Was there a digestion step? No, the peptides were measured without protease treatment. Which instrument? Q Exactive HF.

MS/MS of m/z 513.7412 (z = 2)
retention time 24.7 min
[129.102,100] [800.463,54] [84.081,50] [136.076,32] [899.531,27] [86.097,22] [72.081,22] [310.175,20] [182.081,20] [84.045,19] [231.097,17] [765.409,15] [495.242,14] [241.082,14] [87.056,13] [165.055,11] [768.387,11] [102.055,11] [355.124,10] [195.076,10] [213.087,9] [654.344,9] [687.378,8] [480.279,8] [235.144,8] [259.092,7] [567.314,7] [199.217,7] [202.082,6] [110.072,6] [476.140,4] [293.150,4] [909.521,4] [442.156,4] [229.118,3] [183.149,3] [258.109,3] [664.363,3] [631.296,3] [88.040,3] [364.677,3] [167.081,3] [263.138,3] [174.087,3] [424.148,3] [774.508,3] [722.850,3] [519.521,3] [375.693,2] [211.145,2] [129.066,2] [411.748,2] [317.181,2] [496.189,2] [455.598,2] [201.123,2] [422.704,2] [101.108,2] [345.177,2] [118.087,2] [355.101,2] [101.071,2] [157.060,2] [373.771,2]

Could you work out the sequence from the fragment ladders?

The neutral mass is 1025.468 Da for the 2+ precursor at m/z 513.7412.

Reading the y ions from the C-terminus, with water plus a proton (19.018) as the start:
y1 182.081: +163.063 = Y
y2 310.175: +128.094 = K
y4 480.279: +170.104 = a gap that could be A + V, or G + L/I
y5 567.314: +87.035 = S
y6 654.344: +87.030 = S
y7 768.387: +114.043 = N
The last y ion falls 258.09 short of MH+, which corresponds to possibly E + E

Putting the steps together: [gap 258.09]NSS[gap 170.104]KY. This is not a full sequence.

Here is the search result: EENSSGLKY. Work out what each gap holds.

258.09 Da is EE, whose residues add up to 258.085.
170.104 Da is GL, whose residues add up to 170.106.
Peptide mass: 1025.467 Da (calculated).

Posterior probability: 99%
Marked peaks:
mz,ion
84.045,imm(E-18)
84.081,imm(K-17)
86.097,imm(L/I)
87.056,imm(N)
101.108,imm(K)
102.055,a1
136.076,imm(Y)
182.081,y1
231.097,a2
241.082,b2-18
259.092,b2
293.150,y2-17
310.175,y2
345.177,int SSGL
355.124,b3-18
375.693,y7-18^2+
442.156,b4-18
480.279,y4
567.314,y5
654.344,y6
768.387,y7